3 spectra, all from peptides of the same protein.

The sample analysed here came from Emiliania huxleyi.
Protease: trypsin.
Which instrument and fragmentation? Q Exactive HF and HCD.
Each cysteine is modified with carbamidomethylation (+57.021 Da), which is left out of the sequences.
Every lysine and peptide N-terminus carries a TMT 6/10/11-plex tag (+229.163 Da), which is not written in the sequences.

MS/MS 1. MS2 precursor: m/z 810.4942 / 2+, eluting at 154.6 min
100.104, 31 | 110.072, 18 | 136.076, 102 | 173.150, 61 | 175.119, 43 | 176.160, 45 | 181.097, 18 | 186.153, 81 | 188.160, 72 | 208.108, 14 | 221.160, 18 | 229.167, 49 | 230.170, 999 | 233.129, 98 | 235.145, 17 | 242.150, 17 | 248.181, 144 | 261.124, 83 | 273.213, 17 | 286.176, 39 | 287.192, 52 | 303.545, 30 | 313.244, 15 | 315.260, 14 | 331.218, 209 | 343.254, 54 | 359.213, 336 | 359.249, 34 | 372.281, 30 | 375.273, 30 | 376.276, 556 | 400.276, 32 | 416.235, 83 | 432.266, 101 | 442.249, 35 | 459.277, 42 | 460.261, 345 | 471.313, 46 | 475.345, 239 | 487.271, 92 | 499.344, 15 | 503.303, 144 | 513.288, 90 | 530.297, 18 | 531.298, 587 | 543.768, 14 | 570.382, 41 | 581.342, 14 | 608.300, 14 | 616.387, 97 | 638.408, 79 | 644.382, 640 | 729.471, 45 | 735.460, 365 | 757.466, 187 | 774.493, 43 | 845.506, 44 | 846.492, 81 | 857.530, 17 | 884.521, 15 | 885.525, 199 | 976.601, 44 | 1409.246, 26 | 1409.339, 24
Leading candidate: ETALLQPYVK - 99%
Ions assigned: 136.076 = immonium Y; 230.170 = tag ion; 233.129 = int. PY-CO; 242.150 = int. LQ; 261.124 = int. PY; 286.176 = int. TAL; 331.218 = a1; 359.213 = b1; 359.249 = y1-NH3; 376.276 = y1; 432.266 = y5^2; 442.249 = b2-H2O; 460.261 = b2; 475.345 = y2; 503.303 = a3; 513.288 = b3-H2O; 531.298 = b3; 616.387 = a4; 638.408 = y3; 644.382 = b4; 729.471 = a5; 735.460 = y4; 757.466 = b5; 846.492 = y5-NH3; 857.530 = a6; 885.525 = b6; 976.601 = y6

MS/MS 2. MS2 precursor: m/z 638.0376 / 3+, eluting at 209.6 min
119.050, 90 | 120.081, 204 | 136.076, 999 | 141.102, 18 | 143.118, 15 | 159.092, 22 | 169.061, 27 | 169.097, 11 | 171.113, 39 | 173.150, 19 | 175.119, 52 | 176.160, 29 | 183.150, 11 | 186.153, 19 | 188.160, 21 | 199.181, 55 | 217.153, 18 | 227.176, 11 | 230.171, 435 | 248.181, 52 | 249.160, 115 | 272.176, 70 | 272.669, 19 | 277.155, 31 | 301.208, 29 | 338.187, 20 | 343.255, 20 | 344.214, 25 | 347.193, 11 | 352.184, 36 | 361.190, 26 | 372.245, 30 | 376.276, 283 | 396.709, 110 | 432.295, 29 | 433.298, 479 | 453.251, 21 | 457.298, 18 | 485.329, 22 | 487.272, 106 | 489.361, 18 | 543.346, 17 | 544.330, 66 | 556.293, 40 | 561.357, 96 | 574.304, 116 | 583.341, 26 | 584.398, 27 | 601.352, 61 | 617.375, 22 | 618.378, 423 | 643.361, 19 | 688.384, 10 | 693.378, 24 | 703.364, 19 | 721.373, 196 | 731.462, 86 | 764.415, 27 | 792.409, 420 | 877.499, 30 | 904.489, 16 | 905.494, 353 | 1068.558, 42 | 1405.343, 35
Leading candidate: AADSFALYIIGQGK - 99%
Ions assigned: 120.081 = immonium F; 136.076 = immonium Y; 143.118 = int. IG-CO; 171.113 = int. IG; 199.181 = int. II-CO; 217.153 = y2^2; 227.176 = int. II; 230.171 = tag ion; 249.160 = int. LY-CO; 272.669 = y3-NH3^2; 277.155 = int. LY; 301.208 = b1; 372.245 = b2; 376.276 = y1; 433.298 = y2; 487.272 = b3; 543.346 = y3-H2O; 544.330 = y3-NH3; 556.293 = b4-H2O; 561.357 = y3; 574.304 = b4; 601.352 = y4-NH3; 618.378 = y4; 693.378 = a5; 703.364 = b5-H2O; 721.373 = b5; 731.462 = y5; 764.415 = a6; 792.409 = b6; 877.499 = a7; 905.494 = b7; 1068.558 = b8

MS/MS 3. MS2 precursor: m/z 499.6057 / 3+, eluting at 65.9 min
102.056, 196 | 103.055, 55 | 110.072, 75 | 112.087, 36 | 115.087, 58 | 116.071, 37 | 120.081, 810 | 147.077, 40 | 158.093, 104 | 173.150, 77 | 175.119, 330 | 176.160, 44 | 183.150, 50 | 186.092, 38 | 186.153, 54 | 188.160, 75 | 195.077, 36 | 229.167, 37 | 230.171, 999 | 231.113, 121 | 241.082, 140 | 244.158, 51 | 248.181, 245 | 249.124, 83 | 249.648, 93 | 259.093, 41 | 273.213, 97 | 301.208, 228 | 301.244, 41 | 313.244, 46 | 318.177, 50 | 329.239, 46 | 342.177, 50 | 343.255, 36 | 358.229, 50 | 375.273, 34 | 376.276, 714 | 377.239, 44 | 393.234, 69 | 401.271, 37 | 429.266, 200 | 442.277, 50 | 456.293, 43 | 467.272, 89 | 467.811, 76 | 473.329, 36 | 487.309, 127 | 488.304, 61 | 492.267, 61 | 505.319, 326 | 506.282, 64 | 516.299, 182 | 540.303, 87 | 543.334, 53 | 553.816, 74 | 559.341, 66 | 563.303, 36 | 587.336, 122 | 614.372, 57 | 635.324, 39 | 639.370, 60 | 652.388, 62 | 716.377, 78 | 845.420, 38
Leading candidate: AQSAEEFEK - 99%
Ions assigned: 102.056 = immonium E; 120.081 = immonium F; 230.171 = tag ion; 241.082 = int. EE-H2O; 244.158 = y2-H2O^2; 259.093 = int. EE; 273.213 = a1; 301.208 = b1; 376.276 = y1; 401.271 = a2; 429.266 = b2; 487.309 = y2-H2O; 488.304 = a3; 505.319 = y2; 516.299 = b3; 559.341 = a4; 587.336 = b4; 652.388 = y3; 716.377 = b5; 845.420 = b6

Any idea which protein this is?
Uncharacterized protein (EMIHUDRAFT_449195, R1F8V2).

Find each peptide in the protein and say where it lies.
ETALLQPYVK (72-81), AQSAEEFEK (86-94), AADSFALYIIGQGK (95-108).

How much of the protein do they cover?
33 of 205 residues; coverage 16%.